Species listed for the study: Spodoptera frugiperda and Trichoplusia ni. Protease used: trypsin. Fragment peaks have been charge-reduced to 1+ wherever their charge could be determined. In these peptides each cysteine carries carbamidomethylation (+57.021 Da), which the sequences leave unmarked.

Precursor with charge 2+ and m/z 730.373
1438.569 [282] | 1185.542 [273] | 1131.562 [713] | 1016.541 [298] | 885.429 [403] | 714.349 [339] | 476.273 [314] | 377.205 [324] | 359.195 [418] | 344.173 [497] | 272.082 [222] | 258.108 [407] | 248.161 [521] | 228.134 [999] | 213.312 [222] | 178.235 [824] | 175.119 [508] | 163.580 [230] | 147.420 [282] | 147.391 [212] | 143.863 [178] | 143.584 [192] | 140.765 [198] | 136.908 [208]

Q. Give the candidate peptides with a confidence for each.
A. LNTDANQNIVETK, 99%

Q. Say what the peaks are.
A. b2 (228.134); y2 (248.161); y3-18 (359.195); y3 (377.205); y4 (476.273); y9 (1016.541); y10 (1131.562)

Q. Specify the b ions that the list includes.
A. b2.